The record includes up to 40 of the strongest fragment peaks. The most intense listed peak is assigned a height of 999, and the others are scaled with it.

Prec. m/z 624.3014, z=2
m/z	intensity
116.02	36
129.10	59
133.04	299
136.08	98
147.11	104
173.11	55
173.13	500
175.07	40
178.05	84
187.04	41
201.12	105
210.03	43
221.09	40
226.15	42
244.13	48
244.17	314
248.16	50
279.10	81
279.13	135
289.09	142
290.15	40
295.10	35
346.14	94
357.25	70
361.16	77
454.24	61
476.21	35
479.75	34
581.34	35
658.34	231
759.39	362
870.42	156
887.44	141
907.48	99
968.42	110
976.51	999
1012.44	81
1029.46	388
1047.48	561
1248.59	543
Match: SLC(cam)QTGEDLPK - very strong
Formula: C51H86N14O20S
Monoisotopic mass: 1246.5864 Da
Precursor error: +1.5 ppm
Explained intensity: 49%
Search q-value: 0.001
Species: Homo sapiens
Neutral mass: 1246.588 Da
Specificity: one end was not made by the enzyme
Order not shown by the fragments: S1-L2, G6-D8
Fragment ions: [(1047.48, "y9"), (173.13, "a2"), (759.39, "y7"), (244.17, "y2"), (133.04, "imm. C(cam)"), (658.34, "y6"), (870.42, "y8-NH3"), (289.09, "int. C(cam)Q"), (887.44, "y8"), (201.12, "b2"), (147.11, "y1"), (361.16, "b3"), (357.25, "y3"), (129.10, "y1-H2O"), (226.15, "y2-H2O")]

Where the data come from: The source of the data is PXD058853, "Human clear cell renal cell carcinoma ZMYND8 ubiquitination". Source organism: Homo sapiens. The protease here was trypsin. MS/MS acquired on LTQ Orbitrap Elite. Fragment peaks have been charge-reduced to 1+ wherever their charge could be determined.